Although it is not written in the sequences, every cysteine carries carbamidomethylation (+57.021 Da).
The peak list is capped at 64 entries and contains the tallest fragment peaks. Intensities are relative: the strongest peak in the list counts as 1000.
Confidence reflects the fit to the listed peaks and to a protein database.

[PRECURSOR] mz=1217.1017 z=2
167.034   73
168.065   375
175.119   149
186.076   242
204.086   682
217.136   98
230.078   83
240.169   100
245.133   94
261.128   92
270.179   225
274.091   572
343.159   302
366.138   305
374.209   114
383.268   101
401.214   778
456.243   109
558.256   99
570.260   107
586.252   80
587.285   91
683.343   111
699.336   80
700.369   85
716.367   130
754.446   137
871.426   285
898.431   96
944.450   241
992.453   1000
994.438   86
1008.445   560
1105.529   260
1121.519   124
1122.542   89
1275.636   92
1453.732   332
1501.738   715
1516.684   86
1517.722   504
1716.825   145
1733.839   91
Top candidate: M(ox)LLDNINTPEGIIPSMFEPER isolated at M+1 - probable
Modifications: oxidation on M1
Molecular formula: C106H170N26O35S2
Monoisotopic mass: 2431.1763 Da
Intensity explained: 40%
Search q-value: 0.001
Order taken from the database: M1-L2, D4-I6, N7-T8, P9-E10, G11-I12, P14-E18, P19-E20
Matched peaks: y1 at 175.119, b2 at 261.128, internal LDN at 343.159, b3 at 374.209, y3 at 401.214, internal LLDN at 456.243, b5-NH3 at 586.252, b6-NH3 at 699.336, b6 at 716.367, y8 at 992.453, y9 at 1105.529, y11 at 1275.636, y13 at 1501.738, y15 at 1716.825

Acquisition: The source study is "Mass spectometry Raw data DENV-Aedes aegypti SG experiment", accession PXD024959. The study's record names Aedes aegypti and Dengue virus. The study looks for Aedes aegypti salivary gland proteins that bind dengue virus particles. Sucrose-purified DENV2 virions were incubated with or without salivary gland extract, re-purified on a sucrose gradient and analysed by LC-MS/MS in three biological replicates. Candidate binders were then tested by RNAi in cells and mosquitoes. The protease used was trypsin.